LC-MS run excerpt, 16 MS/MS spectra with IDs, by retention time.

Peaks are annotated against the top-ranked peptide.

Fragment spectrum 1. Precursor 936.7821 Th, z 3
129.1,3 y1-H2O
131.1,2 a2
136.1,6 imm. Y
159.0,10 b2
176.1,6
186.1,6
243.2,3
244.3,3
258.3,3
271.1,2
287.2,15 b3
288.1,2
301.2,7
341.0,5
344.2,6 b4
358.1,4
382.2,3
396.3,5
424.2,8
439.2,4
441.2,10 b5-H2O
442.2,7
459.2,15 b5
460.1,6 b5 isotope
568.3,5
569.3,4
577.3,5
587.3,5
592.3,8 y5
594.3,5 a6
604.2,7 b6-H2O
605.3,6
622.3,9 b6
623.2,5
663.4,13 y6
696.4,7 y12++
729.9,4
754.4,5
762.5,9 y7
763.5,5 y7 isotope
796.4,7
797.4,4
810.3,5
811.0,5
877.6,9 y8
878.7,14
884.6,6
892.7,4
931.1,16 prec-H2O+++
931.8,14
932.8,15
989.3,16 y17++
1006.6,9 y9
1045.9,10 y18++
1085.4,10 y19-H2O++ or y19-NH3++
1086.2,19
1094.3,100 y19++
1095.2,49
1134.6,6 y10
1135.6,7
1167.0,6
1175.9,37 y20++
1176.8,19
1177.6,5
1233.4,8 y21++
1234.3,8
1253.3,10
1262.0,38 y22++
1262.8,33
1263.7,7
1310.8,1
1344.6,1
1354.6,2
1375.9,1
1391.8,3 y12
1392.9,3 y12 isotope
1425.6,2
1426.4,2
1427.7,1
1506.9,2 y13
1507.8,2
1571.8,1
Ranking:
1. TGQGDYPLNNELDKEQEDVASTTRK (firm, 99%)
Monoisotopic mass: 2807.3210 Da | Error: +1.2 ppm | Order not shown by the fragments: T1-G2, N9-L12, K14-E15, S21-K25

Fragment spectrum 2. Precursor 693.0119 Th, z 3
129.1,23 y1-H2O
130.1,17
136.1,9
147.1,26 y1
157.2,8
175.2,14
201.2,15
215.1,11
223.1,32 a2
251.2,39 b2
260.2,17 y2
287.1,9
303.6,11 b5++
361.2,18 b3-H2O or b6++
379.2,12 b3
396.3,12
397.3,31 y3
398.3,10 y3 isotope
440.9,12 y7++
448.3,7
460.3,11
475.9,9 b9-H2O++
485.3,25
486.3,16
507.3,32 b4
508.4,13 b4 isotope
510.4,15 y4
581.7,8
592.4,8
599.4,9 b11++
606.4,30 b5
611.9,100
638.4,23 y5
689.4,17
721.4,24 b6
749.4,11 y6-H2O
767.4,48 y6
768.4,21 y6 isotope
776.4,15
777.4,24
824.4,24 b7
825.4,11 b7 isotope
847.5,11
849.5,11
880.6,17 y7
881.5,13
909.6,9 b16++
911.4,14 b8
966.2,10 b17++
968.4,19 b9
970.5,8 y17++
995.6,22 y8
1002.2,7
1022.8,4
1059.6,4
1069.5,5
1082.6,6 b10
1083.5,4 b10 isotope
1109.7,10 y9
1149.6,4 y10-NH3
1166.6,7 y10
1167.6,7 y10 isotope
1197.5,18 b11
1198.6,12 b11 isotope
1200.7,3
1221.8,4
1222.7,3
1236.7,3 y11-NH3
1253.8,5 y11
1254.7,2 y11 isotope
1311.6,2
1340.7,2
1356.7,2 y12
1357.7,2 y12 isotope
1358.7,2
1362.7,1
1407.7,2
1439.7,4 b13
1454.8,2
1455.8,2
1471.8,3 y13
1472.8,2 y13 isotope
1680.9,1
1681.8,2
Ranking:
1. HIQQVDCSGNDLEQLHIK (good, 90%)

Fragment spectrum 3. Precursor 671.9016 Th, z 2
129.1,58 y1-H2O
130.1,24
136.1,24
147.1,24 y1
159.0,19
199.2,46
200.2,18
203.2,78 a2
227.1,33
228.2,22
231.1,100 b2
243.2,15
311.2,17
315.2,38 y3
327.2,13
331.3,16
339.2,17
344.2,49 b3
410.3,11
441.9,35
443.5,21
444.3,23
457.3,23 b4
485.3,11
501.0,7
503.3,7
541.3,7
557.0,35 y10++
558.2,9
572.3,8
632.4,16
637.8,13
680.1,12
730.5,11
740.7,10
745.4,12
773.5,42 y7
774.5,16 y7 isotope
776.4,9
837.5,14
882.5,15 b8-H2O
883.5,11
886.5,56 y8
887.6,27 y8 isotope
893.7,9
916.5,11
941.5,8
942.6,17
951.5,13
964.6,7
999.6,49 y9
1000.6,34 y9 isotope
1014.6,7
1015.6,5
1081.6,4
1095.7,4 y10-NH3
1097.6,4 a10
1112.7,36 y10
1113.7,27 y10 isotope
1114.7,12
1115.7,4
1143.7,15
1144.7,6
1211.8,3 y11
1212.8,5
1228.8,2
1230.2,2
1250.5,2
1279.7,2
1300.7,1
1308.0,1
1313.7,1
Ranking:
1. MVILLCNLKPAK (good, 90%)

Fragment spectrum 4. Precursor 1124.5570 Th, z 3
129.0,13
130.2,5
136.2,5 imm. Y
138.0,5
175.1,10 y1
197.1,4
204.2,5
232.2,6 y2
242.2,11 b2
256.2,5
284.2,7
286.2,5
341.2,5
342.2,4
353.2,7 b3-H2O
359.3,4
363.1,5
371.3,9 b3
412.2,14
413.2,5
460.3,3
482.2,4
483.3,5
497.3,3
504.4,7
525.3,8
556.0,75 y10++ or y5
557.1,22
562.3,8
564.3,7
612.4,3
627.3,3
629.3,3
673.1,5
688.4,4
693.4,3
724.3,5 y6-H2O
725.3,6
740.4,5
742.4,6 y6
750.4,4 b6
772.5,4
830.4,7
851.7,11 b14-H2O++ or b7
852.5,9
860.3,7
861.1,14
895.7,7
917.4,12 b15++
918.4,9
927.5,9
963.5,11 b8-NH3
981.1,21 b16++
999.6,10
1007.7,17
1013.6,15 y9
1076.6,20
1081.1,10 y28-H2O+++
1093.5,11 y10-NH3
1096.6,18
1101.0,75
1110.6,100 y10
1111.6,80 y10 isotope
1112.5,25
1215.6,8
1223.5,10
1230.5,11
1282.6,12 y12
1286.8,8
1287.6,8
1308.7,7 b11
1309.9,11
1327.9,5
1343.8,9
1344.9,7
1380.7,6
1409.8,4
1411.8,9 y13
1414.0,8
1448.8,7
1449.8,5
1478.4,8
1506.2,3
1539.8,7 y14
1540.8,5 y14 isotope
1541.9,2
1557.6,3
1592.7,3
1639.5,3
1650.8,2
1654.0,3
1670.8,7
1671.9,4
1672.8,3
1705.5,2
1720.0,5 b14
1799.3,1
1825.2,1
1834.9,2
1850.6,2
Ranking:
1. LKEYSETEKEAPWQIQETAPPSSWPQVGR (firm, 99%)
Monoisotopic mass: 3370.6470 Da | Error: +0.6 ppm | Order not shown by the fragments: L1-K2, Y4-E6, T7-A11, P12-Q14, T18-A19, P21-S23, W24-V27

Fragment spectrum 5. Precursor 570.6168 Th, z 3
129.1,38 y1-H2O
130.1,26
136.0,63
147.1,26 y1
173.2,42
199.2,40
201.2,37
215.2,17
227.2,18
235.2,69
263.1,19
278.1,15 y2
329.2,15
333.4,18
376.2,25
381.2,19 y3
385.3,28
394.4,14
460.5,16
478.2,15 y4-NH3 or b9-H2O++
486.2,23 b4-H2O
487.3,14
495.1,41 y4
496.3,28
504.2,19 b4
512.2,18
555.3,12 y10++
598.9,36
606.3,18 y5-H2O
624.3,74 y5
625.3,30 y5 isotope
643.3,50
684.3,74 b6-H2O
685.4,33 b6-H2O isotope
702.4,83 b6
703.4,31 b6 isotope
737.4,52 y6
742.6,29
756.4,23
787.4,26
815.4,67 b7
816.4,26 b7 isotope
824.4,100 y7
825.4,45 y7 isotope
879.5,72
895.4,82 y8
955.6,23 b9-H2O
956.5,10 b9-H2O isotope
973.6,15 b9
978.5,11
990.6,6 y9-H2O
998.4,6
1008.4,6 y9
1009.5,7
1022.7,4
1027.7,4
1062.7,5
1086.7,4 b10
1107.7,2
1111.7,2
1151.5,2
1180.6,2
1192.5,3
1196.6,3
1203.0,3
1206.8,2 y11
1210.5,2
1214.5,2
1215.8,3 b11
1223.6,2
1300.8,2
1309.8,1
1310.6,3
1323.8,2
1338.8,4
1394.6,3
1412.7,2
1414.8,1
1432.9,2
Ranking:
1. EFRAPTLASLENCMK (good, 90%)

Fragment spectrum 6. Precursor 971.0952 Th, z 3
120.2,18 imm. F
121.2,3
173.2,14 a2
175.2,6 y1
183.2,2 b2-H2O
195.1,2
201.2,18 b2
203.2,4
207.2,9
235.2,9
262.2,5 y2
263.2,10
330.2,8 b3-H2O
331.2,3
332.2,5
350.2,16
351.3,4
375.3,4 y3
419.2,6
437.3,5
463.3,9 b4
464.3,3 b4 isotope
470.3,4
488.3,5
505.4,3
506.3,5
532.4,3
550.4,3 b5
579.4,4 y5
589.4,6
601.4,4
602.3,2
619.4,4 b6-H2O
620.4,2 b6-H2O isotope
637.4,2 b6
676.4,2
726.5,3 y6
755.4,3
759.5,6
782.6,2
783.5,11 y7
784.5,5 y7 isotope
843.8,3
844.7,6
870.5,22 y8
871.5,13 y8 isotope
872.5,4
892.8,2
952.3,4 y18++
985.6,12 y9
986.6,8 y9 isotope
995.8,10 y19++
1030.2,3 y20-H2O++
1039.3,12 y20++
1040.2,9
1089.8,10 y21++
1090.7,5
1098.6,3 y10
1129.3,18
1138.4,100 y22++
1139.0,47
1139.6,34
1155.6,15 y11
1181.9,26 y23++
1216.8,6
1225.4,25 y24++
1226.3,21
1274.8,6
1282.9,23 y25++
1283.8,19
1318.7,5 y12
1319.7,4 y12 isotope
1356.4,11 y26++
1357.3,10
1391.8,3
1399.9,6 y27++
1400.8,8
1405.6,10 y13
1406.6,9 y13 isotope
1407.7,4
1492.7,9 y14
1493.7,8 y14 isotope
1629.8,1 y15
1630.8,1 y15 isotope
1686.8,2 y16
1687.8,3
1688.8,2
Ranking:
1. LSFDSSPTSSTDGHSSYGLDSGFCTISR (good, 90%)

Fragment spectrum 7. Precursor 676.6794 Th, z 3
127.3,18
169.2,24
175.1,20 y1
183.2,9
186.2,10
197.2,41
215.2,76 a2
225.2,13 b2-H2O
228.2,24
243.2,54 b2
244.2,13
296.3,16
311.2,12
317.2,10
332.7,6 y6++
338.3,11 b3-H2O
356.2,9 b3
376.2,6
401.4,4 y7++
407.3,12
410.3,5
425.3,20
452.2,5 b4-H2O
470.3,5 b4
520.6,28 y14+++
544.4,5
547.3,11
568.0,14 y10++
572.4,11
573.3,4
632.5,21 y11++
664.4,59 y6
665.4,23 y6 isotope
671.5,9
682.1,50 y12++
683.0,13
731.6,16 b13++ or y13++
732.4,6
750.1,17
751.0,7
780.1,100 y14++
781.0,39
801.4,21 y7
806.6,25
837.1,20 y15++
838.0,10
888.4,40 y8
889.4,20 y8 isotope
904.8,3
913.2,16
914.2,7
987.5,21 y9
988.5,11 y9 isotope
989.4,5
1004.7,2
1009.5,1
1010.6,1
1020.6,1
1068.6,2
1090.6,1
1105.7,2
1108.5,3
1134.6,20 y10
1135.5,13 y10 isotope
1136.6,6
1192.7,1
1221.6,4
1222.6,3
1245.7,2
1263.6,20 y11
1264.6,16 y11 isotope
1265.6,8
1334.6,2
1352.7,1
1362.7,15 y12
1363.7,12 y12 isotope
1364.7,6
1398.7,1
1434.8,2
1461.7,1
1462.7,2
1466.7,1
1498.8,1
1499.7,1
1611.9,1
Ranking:
1. ELLNPVVEFVSHPSTTCR (good, 90%)

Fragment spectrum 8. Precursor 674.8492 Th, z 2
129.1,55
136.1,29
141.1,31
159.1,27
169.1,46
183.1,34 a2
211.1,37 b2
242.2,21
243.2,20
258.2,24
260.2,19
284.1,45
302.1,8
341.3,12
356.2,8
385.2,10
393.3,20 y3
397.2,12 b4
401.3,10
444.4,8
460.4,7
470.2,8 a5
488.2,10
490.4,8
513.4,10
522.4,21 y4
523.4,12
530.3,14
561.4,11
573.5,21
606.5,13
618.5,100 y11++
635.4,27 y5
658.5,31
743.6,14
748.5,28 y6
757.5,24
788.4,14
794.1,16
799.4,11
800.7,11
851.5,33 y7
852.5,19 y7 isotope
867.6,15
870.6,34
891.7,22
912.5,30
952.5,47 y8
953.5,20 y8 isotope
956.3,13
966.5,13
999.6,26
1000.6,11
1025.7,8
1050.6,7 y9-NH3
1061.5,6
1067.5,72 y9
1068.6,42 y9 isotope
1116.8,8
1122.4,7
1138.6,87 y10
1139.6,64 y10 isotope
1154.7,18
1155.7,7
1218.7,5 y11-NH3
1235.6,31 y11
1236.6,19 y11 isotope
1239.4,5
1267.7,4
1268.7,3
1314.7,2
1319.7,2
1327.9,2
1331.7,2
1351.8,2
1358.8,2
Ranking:
1. LPADTCLLEFAR (good, 90%)

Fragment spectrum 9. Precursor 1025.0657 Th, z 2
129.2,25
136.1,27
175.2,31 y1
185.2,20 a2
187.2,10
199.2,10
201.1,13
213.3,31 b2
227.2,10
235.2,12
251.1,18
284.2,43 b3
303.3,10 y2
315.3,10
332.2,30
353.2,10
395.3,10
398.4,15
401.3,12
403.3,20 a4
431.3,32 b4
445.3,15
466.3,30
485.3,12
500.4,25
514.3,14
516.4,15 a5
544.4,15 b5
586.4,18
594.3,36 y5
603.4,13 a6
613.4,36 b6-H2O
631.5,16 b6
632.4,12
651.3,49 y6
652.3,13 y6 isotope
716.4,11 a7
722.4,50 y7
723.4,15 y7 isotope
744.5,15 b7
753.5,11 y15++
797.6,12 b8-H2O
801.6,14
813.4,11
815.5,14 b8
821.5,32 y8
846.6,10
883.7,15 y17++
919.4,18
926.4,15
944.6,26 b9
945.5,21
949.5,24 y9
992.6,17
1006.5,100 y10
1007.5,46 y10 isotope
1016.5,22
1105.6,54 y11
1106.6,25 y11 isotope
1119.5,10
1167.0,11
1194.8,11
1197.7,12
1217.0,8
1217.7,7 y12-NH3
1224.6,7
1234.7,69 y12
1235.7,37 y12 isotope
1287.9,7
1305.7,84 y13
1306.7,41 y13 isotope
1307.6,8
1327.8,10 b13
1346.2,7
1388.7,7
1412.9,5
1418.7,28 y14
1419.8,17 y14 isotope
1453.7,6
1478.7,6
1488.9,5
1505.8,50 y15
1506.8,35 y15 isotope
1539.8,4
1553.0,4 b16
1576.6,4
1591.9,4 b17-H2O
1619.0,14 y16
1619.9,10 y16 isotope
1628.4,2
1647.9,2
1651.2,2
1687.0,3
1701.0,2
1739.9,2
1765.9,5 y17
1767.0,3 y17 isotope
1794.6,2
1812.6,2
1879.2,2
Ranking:
1. VLAFLSLAEVGQVAGPGHQR (firm, 99%)
Monoisotopic mass: 2048.1167 Da | Error: +0.1 ppm | Order not shown by the fragments: V1-L2, G17-H18

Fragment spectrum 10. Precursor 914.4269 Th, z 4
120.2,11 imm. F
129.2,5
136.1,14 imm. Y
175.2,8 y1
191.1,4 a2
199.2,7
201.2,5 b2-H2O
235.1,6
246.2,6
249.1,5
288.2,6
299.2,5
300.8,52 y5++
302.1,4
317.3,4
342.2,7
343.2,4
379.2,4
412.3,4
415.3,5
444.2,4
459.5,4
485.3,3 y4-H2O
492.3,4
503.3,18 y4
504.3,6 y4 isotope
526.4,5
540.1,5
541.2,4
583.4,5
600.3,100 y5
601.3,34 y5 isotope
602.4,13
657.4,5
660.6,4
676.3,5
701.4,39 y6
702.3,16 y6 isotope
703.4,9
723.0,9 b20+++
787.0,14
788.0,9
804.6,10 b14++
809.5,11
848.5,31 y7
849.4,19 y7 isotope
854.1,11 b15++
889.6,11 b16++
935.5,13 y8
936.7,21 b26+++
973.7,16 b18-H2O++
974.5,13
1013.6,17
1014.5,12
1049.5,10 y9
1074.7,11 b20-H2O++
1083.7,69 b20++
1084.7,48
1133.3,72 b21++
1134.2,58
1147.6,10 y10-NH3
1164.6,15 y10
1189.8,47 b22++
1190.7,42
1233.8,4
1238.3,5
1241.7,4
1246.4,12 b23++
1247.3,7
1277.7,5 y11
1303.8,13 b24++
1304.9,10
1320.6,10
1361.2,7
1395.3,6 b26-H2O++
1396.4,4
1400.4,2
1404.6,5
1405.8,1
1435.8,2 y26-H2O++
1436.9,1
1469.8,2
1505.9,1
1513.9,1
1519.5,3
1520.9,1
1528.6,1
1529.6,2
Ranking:
1. MSFSSNLNHYGMTHVASVSDVLLDNSFTPPCQR (good, 90%)

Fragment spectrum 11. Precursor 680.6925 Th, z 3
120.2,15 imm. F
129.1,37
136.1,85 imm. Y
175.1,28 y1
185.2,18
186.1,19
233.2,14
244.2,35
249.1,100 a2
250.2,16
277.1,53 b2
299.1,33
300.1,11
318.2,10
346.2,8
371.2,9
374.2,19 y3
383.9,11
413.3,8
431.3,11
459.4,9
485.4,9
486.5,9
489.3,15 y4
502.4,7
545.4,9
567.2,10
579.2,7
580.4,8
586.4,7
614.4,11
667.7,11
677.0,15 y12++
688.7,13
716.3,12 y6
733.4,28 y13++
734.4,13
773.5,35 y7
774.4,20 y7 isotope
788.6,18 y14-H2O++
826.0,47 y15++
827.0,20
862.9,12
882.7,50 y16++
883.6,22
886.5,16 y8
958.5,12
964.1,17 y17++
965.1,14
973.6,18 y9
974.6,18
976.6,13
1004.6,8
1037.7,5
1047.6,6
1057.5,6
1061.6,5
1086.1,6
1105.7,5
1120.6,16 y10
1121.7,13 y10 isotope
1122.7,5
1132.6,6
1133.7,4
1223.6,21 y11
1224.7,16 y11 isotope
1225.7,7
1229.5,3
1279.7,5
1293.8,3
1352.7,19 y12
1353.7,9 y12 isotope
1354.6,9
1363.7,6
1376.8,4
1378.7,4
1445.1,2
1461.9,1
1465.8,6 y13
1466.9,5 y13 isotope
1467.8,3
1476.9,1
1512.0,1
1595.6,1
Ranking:
1. IYLGQLECFSLGNLDAKR (good, 90%)

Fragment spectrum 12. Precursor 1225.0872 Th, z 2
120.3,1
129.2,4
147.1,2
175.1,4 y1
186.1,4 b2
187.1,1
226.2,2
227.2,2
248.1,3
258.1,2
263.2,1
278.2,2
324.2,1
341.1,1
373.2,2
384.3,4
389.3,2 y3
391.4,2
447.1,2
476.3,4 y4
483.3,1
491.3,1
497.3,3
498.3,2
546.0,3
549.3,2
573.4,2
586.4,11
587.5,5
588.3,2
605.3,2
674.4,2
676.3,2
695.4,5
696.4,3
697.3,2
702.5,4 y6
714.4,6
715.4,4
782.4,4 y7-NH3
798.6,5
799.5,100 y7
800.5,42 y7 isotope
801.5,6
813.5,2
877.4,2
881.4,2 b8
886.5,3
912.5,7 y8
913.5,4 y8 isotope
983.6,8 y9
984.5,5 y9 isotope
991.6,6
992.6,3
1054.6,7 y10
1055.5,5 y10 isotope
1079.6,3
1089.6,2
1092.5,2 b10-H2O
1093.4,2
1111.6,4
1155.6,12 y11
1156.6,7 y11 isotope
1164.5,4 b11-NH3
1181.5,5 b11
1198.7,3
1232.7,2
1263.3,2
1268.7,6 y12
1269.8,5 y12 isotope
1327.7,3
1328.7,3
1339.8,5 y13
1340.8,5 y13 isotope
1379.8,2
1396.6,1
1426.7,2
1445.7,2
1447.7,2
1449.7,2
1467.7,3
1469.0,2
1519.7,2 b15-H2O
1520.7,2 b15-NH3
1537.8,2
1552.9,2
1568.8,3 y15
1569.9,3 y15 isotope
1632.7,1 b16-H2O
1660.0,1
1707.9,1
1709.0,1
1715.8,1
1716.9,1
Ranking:
1. ANCSDNEFTQALTAAIPPESLTR (good, 90%)

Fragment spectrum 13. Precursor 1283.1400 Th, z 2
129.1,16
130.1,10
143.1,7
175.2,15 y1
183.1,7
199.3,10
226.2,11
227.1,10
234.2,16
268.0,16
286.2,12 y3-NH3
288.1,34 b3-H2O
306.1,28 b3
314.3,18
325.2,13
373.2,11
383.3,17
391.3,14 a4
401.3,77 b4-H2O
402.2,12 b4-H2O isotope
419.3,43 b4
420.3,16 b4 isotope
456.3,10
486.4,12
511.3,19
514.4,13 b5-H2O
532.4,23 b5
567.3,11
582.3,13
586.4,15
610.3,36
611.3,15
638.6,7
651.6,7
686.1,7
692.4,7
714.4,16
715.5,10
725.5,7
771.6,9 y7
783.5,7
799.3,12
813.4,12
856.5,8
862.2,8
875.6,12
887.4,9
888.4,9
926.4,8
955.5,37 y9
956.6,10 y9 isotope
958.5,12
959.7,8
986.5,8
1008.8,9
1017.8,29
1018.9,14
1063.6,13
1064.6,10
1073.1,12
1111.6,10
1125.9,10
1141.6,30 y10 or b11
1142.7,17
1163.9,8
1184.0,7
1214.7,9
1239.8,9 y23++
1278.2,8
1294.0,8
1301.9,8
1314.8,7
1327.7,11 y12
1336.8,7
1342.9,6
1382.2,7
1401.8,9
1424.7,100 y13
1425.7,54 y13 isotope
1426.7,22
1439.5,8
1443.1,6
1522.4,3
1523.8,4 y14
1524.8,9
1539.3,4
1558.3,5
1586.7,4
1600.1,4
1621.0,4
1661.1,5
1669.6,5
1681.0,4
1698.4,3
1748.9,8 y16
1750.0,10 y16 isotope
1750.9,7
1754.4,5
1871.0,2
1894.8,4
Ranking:
1. SMSLIPTSPQVPGEWPSPEELGAR (firm, 99%)
Monoisotopic mass: 2564.2581 Da | Error: +2.9 ppm | Order not shown by the fragments: M2-S3, P6-S8, P9-Q10, G13-W15, P16-S17, P18-A23

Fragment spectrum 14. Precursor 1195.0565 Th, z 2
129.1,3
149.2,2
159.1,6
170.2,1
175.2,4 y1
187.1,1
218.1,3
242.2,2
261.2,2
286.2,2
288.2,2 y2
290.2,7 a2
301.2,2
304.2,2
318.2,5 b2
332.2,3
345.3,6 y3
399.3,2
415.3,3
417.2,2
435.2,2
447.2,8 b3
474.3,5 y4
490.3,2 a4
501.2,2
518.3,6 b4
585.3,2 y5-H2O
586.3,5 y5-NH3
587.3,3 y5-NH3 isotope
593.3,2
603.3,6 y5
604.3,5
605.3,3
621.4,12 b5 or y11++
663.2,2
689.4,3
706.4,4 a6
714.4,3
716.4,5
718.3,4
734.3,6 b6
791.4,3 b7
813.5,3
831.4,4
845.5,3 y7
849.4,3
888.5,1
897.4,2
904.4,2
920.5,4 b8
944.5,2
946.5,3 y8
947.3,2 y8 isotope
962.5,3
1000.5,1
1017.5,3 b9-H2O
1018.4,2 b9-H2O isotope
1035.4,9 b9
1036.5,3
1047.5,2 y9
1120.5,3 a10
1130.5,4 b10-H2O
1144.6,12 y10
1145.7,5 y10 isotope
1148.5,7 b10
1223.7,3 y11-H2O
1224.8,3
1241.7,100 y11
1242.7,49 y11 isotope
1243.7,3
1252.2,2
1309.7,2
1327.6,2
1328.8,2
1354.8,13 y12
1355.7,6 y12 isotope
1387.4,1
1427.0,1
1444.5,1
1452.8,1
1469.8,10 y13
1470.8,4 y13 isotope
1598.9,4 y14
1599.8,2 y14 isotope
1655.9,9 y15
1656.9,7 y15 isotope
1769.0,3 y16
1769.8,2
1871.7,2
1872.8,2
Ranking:
1. WMEACLGEDLPPTTELEEGLR (good, 90%)

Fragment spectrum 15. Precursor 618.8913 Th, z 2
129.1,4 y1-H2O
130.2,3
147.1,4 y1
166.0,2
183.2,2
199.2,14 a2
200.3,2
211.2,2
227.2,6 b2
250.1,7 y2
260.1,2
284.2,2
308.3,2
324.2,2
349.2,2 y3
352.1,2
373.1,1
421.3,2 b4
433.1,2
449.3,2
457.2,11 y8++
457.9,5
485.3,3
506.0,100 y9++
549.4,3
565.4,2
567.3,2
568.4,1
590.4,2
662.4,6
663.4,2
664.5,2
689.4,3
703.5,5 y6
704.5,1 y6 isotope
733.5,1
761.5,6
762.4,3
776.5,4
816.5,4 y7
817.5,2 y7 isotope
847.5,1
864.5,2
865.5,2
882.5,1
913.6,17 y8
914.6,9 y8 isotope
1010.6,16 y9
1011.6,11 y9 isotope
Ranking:
1. LLPPLLQIVCK (good, 90%)

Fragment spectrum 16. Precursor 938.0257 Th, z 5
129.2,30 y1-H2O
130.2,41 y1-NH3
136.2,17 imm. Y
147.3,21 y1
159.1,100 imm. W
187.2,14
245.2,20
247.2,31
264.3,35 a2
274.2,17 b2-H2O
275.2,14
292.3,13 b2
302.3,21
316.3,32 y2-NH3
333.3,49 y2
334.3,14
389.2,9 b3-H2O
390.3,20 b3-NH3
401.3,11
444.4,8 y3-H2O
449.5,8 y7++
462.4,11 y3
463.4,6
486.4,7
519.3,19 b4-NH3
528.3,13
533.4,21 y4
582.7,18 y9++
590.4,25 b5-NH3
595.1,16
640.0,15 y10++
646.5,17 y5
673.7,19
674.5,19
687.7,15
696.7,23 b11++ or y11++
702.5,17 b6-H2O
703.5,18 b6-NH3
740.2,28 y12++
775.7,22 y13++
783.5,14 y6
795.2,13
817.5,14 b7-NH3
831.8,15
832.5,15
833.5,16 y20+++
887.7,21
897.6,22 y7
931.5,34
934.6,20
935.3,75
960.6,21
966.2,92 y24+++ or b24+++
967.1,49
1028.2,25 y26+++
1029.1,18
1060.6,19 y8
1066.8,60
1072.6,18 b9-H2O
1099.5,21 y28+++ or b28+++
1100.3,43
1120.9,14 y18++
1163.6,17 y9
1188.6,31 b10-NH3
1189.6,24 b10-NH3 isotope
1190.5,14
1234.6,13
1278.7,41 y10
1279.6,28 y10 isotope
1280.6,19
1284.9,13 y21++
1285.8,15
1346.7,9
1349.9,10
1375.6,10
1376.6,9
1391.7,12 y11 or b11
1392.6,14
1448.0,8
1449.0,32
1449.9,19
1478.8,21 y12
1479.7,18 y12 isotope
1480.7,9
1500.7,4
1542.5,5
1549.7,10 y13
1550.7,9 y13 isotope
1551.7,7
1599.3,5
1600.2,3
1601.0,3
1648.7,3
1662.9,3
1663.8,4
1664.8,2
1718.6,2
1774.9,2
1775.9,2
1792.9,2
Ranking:
1. QYDEALNKQDWVDGEPTEAEKDFWELASLDCYNHLAEWK (good, 90%)

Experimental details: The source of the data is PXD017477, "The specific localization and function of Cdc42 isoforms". The sample derives from Homo sapiens. The enzyme used for digestion was trypsin. Spectra were recorded on Orbitrap Fusion using HCD fragmentation. Low-resolution MS/MS; allow 0.5 m/z on fragment masses.